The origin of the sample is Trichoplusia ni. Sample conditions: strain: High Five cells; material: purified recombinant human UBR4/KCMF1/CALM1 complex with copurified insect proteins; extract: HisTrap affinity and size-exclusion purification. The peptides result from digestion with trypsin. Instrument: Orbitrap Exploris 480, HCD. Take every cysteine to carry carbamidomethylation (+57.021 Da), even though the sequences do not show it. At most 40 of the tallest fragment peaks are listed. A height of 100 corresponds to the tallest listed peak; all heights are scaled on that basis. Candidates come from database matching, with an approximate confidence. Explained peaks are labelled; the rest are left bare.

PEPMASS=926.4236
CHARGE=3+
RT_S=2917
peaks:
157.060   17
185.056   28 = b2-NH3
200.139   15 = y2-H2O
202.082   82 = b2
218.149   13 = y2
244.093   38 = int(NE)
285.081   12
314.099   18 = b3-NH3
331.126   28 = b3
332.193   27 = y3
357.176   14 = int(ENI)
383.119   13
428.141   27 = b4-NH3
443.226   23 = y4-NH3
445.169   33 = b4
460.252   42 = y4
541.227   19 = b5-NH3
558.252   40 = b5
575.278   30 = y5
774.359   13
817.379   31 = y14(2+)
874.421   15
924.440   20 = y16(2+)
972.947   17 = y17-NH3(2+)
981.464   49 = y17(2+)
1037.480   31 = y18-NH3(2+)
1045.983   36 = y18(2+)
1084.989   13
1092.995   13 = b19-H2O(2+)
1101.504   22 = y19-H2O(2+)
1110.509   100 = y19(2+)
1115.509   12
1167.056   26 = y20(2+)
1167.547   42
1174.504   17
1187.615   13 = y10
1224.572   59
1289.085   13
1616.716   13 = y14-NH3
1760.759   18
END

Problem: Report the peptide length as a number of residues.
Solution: Residues: 24.

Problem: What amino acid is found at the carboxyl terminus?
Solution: Residue: lysine (K).

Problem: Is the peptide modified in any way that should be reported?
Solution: None to report.

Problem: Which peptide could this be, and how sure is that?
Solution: {"SNENIEENTISDEDRQNTIDQNAK": "99%"}